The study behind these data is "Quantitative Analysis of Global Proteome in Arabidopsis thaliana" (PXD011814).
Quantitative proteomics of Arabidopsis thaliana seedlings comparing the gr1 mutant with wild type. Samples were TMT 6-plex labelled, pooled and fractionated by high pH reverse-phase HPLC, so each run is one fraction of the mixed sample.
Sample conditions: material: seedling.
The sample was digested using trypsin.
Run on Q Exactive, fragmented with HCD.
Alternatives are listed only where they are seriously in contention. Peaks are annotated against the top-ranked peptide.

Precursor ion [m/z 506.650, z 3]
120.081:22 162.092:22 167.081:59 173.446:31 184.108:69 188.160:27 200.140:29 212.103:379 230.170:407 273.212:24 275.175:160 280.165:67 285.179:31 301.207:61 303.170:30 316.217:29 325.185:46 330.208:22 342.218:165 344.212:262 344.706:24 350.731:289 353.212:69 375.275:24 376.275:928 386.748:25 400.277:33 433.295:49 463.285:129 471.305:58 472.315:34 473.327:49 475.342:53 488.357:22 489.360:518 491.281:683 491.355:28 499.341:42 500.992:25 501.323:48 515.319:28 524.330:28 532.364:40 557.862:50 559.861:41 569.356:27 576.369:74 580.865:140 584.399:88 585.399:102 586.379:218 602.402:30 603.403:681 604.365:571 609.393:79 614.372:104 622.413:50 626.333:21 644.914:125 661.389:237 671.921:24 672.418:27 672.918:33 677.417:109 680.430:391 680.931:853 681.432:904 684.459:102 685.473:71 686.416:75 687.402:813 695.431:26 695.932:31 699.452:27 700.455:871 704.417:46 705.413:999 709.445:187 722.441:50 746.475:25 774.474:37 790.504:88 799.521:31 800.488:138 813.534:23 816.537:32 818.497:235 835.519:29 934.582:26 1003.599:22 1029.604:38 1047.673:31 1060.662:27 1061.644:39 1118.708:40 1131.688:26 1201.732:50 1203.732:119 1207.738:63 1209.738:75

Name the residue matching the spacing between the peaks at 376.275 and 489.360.
Observed 113.085, residue mass 113.084, matched to leucine or isoleucine (L/I).

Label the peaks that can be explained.
y1 = 376.28 | y2 = 489.36 | y3 = 603.40 | y4 = 700.46 | y4^2+ = 350.73 | y5 = 813.53 | b1 = 344.21 | b2 = 491.28 | b3 = 604.37 | b4 = 705.41 | b5 = 818.50 | y3-NH3 = 586.38 | y4-NH3^2+ = 342.22 | b4-H2O = 687.40 | b5-H2O = 800.49 | a1 = 316.22 | a2 = 463.29 | a3 = 576.37 | a4 = 677.42 | a5 = 790.50 | int PN-CO = 184.11 | int PN = 212.10 | int LPN = 325.19 | imm. F = 120.08 | whole tag = 230.17

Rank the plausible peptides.
#1 [TMT6plex]-NFLTLPNIK[TMT6plex] [90%]

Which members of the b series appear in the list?
b1, b2, b3, b4 and b5.